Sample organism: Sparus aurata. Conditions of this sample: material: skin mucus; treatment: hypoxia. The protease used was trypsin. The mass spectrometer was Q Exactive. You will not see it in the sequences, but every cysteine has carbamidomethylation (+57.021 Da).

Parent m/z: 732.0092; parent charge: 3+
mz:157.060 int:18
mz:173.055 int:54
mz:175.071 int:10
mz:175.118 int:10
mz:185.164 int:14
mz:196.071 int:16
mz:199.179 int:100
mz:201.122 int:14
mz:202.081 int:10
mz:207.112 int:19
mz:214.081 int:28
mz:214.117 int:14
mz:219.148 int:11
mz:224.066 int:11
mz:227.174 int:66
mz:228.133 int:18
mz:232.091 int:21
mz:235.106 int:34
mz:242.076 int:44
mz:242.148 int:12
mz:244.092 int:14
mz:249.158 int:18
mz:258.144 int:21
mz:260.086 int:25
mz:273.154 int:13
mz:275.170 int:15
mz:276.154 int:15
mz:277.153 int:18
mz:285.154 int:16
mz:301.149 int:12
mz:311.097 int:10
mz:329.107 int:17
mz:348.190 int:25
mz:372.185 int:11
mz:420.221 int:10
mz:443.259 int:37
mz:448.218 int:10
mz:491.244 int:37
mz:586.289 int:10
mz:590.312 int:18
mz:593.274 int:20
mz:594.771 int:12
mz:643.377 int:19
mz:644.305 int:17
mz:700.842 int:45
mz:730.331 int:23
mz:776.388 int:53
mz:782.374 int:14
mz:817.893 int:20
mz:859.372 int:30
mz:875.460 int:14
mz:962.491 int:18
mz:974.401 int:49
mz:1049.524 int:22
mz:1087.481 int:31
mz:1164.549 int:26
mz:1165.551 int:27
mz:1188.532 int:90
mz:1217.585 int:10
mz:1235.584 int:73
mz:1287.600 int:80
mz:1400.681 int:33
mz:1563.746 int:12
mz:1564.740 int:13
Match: DGSSGGVAYIVTIDEHSTEEK
How sure: 0.99
Chemical formula: C92H144N24O38
Monoisotopic mass: 2193.0073 Da
Explained intensity: 56%
Bonds covered: 13 of 20
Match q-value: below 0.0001
Observed mass: 2193.006 Da
Order not fixed by the main ion series: D1-G2, S4-V7, S17-E19, E20-K21
Peaks accounted for:
- 157.060: SS-H2O internal
- 173.055: b2
- 175.071: SS internal
- 201.122: VT internal
- 202.081: SGG internal
- 207.112: AY-CO internal
- 214.117: GGV internal
- 228.133: GVA internal
- 232.091: a3
- 235.106: AY internal
- 242.076: b3-H2O
- 249.158: YI-CO internal
- 258.144: y2-H2O
- 260.086: b3
- 276.154: y2
- 277.153: YI internal
- 285.154: GGVA internal
- 301.149: SGGV internal
- 329.107: b4-H2O
- 348.190: AYI internal
- 593.274: y5
- 594.771: y10++
- 644.305: y11++
- 700.842: y12++
- 730.331: y6
- 782.374: y13++
- 817.893: y14++
- 859.372: y7
- 974.401: y8
- 1087.481: y9
- 1188.532: y10
- 1287.600: y11
- 1400.681: y12
- 1563.746: y13
- 1564.740: y13 M+1
Looks chimeric with: LLADSSVWVSEGAK, 2+, precursor 731.38. Ions: b2 227.174, y3 275.170, y5 491.244, y6 590.312, y7 776.388, y8 875.460, y9 962.491, y10 1049.524, y11 1164.549, y12 1235.584